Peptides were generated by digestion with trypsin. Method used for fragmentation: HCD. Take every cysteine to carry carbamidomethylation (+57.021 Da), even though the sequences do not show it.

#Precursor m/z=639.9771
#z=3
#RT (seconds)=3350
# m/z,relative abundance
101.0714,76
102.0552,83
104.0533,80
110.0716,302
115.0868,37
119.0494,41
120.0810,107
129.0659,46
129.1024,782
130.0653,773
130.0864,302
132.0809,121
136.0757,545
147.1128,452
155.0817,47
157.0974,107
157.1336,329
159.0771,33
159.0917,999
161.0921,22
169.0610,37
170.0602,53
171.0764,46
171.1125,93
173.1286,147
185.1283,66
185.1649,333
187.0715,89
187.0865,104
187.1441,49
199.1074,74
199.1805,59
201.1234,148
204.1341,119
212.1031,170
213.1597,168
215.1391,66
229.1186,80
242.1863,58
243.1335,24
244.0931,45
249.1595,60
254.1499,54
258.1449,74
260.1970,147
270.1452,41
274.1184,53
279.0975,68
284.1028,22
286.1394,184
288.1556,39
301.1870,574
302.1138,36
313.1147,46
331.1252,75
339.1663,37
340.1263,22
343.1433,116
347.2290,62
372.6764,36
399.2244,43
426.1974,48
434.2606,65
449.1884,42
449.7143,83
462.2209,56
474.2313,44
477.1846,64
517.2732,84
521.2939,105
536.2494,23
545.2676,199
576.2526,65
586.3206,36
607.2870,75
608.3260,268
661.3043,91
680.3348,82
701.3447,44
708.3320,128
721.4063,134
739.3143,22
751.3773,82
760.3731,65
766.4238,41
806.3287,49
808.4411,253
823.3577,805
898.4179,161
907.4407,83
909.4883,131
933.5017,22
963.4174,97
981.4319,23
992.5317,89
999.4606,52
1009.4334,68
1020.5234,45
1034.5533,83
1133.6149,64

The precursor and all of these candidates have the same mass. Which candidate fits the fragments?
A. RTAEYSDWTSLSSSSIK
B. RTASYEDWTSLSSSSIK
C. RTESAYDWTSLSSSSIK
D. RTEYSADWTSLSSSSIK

(C)
Match counts for b and y ions: 12 for A, 12 for B, 14 for C and 12 for D.

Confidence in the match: 99%
Fragment matches: y1 (147.11); y2 (260.20); y3 (347.23); y4 (434.26); y5 (521.29); y6 (608.33); y7 (721.41); y8 (808.44); y9 (909.49); b4 (474.23); b5 (545.27); b6 (708.33); b7 (823.36); b8 (1009.43); y1-H2O (129.10); y1-NH3 (130.09); y2-H2O (242.19); b7-NH3 (806.33); a5 (517.27); a6 (680.33); internal SLS-H2O (270.15); internal SLS (288.16); imm. E (102.06); imm. Y (136.08); imm. W (159.09)